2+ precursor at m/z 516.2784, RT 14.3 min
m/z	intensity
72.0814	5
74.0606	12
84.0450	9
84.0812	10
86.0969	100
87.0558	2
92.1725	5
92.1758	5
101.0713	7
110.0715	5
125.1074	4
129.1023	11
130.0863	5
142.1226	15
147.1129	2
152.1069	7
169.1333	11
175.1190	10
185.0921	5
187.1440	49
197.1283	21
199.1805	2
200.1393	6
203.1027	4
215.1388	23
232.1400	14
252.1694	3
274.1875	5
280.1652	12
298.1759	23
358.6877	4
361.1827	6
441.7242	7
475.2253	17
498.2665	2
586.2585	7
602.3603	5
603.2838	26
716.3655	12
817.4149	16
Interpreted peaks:
175.1190  y1 +R
232.1400  y2 +G
361.1827  y3 +E
475.2253  y4 +N
603.2838  y5 +Q
716.3655  y6 +L
358.6877  y6 2+
817.4149  y7 +T
215.1388  b2 +LT
586.2585  y5-NH3
197.1283  b2-H2O
298.1759  b3-H2O
187.1440  a2
185.0921  TT-H2O internal
203.1027  TT internal
74.0606  imm(T)
84.0450  imm(E-H2O)
86.0969  imm(L/I)
87.0558  imm(N)
101.0713  imm(Q)
Peptide call: LTTLQNEGR
ID confidence: almost certain
Modified residues: none
Calculated monoisotopic mass: 1030.5407 Da
Share of listed intensity explained: 74%
Backbone bonds with an ion: 7 of 8
From protein: YCII-related domain-containing protein (VSAL_I1145, B6EJ99)
Protein positions: 28-36
Precursor neutral mass: 1030.542 Da
Order taken from the database: L1-T2

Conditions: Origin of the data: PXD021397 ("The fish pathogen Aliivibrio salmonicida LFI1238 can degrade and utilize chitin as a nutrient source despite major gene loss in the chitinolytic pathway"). The sample material stems from Aliivibrio salmonicida LFI1238. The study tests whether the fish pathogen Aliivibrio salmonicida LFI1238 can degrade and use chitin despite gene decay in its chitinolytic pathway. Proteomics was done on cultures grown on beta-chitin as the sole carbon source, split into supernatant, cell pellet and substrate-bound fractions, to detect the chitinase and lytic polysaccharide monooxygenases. Sample conditions: strain: LFI1238; medium: minimal medium with 1% beta-chitin as sole carbon source; time: mid-exponential phase. Proteins were cut into peptides with trypsin. The peptide ions were fragmented by HCD; the mass spectrometer was Q Exactive.